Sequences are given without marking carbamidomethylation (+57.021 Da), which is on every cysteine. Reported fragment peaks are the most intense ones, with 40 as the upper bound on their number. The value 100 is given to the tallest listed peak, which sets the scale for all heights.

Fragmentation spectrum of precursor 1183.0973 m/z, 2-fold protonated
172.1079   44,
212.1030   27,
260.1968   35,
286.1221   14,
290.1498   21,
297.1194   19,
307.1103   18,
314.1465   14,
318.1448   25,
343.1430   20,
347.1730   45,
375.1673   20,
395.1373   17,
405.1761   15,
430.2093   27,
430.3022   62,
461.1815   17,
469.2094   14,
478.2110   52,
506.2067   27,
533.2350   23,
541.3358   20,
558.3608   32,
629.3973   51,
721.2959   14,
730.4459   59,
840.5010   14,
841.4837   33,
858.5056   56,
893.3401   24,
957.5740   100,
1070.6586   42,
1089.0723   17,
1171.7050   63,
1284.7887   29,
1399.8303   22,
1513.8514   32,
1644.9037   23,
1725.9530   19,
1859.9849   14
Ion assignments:
212.1030: internal-GPG
260.1968: y2
286.1221: b3
318.1448: internal-PGY
343.1430: b4
375.1673: internal-GPGY
405.1761: internal-PGYS
430.3022: y4
461.1815: internal-SQMN
478.2110: a5
506.2067: b5
533.2350: internal-PGYSQ
541.3358: y5-NH3
558.3608: y5
629.3973: y6
721.2959: b7
730.4459: y7
840.5010: y8-H2O
841.4837: y8-NH3
858.5056: y8
957.5740: y9
1070.6586: y10
1089.0723: y20(2+)
1171.7050: y11
1284.7887: y12
1513.8514: y14
1644.9037: y15
1859.9849: y17
Interpretation: MGPGYSQMNDLTIVQTAQGLLK
Estimated confidence: near certain
Runners-up: nothing close
Modified residues: none
Molecular formula: C102H169N27O33S2
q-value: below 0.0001
Precursor neutral mass: 2364.180 Da
Residues whose order the peaks leave open: M1-G2, S6-Q7, N9-D10, G19-L20, L21-K22

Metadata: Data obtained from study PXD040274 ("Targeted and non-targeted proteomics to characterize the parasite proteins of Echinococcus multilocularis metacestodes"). This one is from Echinococcus multilocularis. Vesicle tissue lysed in 8 M urea, reduced, alkylated, short SDS-PAGE, lane cut into five slices, in-gel trypsin digestion; nanoLC C18 40-min gradient on Q Exactive, data-dependent top-10 label-free acquisition. Sample conditions: material: metacestode vesicle tissue; method: nanoLC C18, Q Exactive, data-dependent label-free. Peptides were generated by digestion with trypsin. Peptide fragmentation: HCD.